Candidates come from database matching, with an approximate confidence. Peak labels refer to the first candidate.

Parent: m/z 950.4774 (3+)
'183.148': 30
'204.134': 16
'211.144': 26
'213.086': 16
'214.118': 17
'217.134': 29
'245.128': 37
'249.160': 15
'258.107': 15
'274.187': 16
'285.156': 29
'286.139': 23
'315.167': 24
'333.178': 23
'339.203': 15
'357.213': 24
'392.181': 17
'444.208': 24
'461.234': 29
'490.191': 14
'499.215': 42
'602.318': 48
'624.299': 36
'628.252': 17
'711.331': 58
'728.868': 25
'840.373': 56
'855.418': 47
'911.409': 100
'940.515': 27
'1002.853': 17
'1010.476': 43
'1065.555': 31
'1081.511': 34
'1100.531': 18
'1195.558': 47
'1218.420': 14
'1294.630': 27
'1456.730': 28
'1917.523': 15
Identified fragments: 911.409 y8, 711.331 y6, 840.373 y7, 602.318 internal-PLYLD, 855.418 b9, 1195.558 y11, 1010.476 y9, 499.215 internal-PGSAGE, 624.299 y5, 1081.511 y10, 1065.555 b11, 285.156 internal-VNA, 461.234 y4, 1456.730 b14, 1294.630 y12, 211.144 b2-NH3, 728.868 b14++, 444.208 y4-NH3, 357.213 b3, 315.167 y3-H2O, 333.178 y3, 392.181 internal-YLD, 214.118 internal-VN, 204.134 y2, 258.107 internal-QE, 339.203 b3-H2O
Suggested sequence: VKEPGSAGEPLYLDVVNAVAESYQEGK
P(correct): 99%
Molecular formula: C126H197N31O44; Calculated mass: 2848.4131 Da; Error: -0.9 ppm; Bonds covered: 15 of 26; From protein: Pyruvate flavodoxin/ferrodoxin oxidoreductase (nifJ, Q8KC02); Residues: 330-356; Organism: Chlorobaculum tepidum; Precursor neutral mass: 2848.410 Da

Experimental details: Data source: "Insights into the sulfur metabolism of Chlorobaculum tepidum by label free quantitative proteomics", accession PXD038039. The origin of the sample is Chlorobaculum tepidum TLS. Recorded for this sample: material: whole cell lysate; time: 20 hours post incubation. Proteolysis was carried out with trypsin. The method of fragmentation was HCD.